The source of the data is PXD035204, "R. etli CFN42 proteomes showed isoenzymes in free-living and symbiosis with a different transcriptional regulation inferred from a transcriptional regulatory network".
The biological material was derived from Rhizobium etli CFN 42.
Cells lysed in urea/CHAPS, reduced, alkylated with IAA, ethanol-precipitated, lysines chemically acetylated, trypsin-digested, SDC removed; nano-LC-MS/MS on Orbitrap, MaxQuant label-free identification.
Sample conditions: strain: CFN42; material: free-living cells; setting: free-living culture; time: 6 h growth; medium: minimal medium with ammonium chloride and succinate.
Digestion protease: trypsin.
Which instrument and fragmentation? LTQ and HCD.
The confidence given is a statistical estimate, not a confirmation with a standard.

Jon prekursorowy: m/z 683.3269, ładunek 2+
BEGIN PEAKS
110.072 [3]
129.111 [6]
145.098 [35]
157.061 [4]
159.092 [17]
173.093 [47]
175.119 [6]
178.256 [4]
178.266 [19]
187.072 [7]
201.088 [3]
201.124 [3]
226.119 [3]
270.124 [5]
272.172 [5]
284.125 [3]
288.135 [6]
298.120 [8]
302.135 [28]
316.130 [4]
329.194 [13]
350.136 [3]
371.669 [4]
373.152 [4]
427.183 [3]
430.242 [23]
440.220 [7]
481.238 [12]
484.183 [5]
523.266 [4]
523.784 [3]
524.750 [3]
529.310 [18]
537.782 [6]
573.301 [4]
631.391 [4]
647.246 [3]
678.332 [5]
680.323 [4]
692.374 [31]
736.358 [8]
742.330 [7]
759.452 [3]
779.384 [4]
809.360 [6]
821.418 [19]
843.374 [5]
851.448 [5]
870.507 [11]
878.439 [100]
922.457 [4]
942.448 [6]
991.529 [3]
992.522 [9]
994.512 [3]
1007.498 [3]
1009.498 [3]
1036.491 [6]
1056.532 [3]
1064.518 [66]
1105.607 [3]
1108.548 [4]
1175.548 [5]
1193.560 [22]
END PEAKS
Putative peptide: TAEWGEYVTGPR
ID confidence: 0.99
Modifications: none
Monoisotopic mass: 1364.6361 Da
Precursor mass error: +2.3 ppm
Share of listed intensity explained: 70%
Cleavages seen: 10 of 11
Protein: Ketol-acid reductoisomerase (NADP(+)) (ilvC, Q2K6M2)
Protein positions: 254-265
Organism: Rhizobium etli
Precursor neutral mass: 1364.639 Da
Stretches of unproven order: T1-A2
Fragment assignments: 175.12: y1 | 272.17: y2 | 329.19: y3 | 430.24: y4 | 529.31: y5 | 692.37: y6 | 821.42: y7 | 878.44: y8 | 1064.52: y9 | 1193.56: y10 | 173.09: b2 | 302.14: b3 | 1175.55: y10-H2O | 284.13: b3-H2O | 145.10: a2 | 187.07: GE internal | 201.09: AE internal | 201.12: VT internal | 288.14: EW-CO internal | 298.12: EW-H2O internal | 316.13: EW internal | 350.14: GEY internal | 373.15: EWG internal | 159.09: imm W